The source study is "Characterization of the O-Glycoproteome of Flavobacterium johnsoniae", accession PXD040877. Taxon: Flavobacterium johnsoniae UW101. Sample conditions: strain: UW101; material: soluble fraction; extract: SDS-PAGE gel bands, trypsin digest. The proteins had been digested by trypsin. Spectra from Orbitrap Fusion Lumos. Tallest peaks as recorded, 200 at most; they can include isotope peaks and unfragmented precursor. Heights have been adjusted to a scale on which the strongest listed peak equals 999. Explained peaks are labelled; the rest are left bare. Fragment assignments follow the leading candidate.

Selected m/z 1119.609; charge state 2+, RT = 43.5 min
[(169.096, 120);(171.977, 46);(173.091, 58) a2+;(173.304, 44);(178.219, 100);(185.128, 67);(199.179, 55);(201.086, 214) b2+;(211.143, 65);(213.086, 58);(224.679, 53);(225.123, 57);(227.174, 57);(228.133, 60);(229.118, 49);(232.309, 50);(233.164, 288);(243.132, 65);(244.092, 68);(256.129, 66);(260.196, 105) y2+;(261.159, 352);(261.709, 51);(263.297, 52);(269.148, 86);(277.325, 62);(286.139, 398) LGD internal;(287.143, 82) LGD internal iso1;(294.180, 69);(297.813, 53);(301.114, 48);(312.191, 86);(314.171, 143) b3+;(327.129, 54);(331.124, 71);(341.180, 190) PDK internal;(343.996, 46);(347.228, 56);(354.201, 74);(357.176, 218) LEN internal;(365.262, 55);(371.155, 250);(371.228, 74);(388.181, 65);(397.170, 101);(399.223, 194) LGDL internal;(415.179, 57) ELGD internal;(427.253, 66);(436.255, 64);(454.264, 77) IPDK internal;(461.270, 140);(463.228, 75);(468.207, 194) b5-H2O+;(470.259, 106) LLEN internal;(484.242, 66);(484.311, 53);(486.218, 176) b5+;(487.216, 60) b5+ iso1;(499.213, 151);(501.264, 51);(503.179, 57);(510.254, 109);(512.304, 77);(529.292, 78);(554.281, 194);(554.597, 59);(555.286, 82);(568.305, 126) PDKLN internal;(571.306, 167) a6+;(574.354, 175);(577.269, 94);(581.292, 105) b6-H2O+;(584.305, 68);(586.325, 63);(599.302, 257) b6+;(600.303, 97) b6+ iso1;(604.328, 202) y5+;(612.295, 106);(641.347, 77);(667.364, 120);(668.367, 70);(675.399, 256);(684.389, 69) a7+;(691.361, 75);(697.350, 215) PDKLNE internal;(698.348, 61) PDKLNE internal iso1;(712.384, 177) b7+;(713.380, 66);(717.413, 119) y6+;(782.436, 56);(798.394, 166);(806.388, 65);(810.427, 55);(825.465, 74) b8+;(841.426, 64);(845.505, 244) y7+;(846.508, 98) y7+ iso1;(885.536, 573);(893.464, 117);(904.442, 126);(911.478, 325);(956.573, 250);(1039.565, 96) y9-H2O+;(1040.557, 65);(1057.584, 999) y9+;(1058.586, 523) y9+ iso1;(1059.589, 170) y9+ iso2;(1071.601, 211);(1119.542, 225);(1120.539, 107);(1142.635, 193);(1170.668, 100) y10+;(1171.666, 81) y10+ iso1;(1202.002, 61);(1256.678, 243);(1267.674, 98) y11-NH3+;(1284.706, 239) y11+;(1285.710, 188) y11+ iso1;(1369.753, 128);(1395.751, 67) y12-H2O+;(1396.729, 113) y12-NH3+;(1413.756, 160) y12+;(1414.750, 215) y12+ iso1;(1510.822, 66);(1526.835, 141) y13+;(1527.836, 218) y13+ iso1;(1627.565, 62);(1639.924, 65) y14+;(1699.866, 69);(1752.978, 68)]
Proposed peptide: AELGDLLLENIPDKLNETLK (very strong)
Modifications: none | Formula: C99H168N24O34 | Bonds covered: 13 of 19 | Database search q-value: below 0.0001 | Species: Flavobacterium johnsoniae | Order taken from the database: A1-E2, G4-D5, P12-D13, N16-T18, L19-K20